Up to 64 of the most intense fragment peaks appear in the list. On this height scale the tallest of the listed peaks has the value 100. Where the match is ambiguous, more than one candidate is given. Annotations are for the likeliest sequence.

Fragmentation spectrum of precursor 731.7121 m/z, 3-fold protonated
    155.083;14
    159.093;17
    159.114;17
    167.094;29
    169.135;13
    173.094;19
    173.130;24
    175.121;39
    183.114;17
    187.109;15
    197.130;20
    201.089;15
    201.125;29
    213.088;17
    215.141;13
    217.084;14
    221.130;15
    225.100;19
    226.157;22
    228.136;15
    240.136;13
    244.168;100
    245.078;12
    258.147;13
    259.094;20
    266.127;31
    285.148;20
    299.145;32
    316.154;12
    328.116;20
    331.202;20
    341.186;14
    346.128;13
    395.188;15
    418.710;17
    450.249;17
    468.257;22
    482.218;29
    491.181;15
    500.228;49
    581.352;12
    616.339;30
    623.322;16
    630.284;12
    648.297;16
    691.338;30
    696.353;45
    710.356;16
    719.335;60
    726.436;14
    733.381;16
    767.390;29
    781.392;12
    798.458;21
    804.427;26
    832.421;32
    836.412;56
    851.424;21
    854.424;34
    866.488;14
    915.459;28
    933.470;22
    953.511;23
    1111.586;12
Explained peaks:
* 244.168 = y2
* 331.202 = y3
* 468.257 = y4
* 581.352 = y5
* 866.488 = y8
* 953.511 = y9
* 1111.586 = y11
* 266.127 = b2
* 500.228 = b4
* 299.145 = b5^2
* 696.353 = b6
* 767.390 = b7
* 854.424 = b8
* 226.157 = y2-H2O
* 450.249 = y4-H2O
* 395.188 = b3-H2O
* 482.218 = b4-H2O
* 836.412 = b8-H2O
* 418.710 = b8-H2O^2
* 167.094 = a1
* 159.114 = int. SV-CO
* 169.135 = int. PV-CO
* 187.109 = int. SV
* 197.130 = int. PV
* 217.084 = int. ES
* 225.100 = int. HS
* 240.136 = int. VAS-H2O
* 258.147 = int. VAS
* 316.154 = int. SVE
Putative peptide: [Carbamidomethyl]-HAFSPVASVESASGEVLHSPK
Conf.: possible
Could also be: H[Carbamidomethyl]AFSPVASVESASGEVLHSPK (unlikely)
Observed mass: 2192.114 Da

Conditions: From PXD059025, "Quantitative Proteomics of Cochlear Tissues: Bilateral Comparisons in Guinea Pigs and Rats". Species listed for the study: Rattus norvegicus and Cavia porcellus. Recorded for this sample: run type: fraction series; material: cochlea (whole tissue); health: healthy; extract: SDS-PAGE in-gel trypsin digest; fraction: gel slice 4. Protein cleavage by trypsin. Setup: Q Exactive, HCD.